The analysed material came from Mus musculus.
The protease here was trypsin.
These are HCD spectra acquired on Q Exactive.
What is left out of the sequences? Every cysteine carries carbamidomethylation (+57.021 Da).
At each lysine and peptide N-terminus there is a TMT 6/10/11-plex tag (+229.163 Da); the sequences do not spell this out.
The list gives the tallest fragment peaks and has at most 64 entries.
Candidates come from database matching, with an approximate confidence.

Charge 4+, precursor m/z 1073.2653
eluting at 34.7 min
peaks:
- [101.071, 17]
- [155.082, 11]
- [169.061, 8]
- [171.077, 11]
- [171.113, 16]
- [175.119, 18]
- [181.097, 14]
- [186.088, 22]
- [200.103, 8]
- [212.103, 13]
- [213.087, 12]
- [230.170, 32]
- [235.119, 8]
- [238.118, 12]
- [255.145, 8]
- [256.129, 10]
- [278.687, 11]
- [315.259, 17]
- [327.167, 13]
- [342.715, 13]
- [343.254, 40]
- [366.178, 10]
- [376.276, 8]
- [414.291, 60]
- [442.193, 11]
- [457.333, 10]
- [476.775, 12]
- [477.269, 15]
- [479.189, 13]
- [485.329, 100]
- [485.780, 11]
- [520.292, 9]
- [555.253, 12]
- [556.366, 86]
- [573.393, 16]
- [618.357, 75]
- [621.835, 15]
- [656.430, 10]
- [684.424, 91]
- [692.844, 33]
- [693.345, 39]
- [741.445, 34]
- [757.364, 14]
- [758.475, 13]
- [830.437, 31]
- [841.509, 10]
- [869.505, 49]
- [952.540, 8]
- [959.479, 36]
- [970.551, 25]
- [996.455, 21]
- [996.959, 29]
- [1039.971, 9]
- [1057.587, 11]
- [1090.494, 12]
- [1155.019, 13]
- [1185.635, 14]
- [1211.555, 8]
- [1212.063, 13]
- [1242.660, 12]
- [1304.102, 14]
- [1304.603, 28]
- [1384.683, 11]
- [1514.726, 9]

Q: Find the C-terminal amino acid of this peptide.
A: R, arginine.

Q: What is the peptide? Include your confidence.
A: {"LAAAQGQTSQGPTQDGGALETSPHEDEPRGDEPDVASVSR": 0.99}

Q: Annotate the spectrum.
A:
101.07: imm(Q)
155.08: GP internal
171.11: VA internal
175.12: y1
186.09: QG internal
200.10: AQ internal
213.09: PD internal
230.17: whole tag
235.12: PH internal
238.12: GPT-H2O internal
256.13: GPT internal
315.26: a1
327.17: PTQ internal
343.25: b1
414.29: b2
442.19: PTQD internal
457.33: a3
479.19: PHED internal
485.33: b3
555.25: PRGDE internal
556.37: b4
618.36: y6
656.43: a5
684.42: b5
692.84: y13++
693.35: y13++ isotope
741.45: b6
757.36: y14++
830.44: y8
841.51: a7
869.51: b7
952.54: b8-H2O
959.48: y9
970.55: b8
996.46: y18++
996.96: y18++ isotope
1039.97: y19++
1057.59: b9
1090.49: y20++
1155.02: y21++
1185.64: b10
1211.56: y22++
1212.06: y22++ isotope
1242.66: b11
1304.10: y25++
1304.60: y25++ isotope
1384.68: y13

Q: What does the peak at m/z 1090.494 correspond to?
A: Peak at m/z 1090.494, assigned y20++: the last 20 residues (TSPHEDEPRGDEPDVASVSR), charge 2+.

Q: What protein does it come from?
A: Elongation factor-like GTPase 1 (Efl1, Q8C0D5), residues 453 to 492.

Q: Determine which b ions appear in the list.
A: b1, b2, b3, b4, b5, b6, b7, b8, b9, b10 and b11.

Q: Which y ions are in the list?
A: y1, y6, y8, y9, y13, y14, y18, y19, y20, y21, y22 and y25.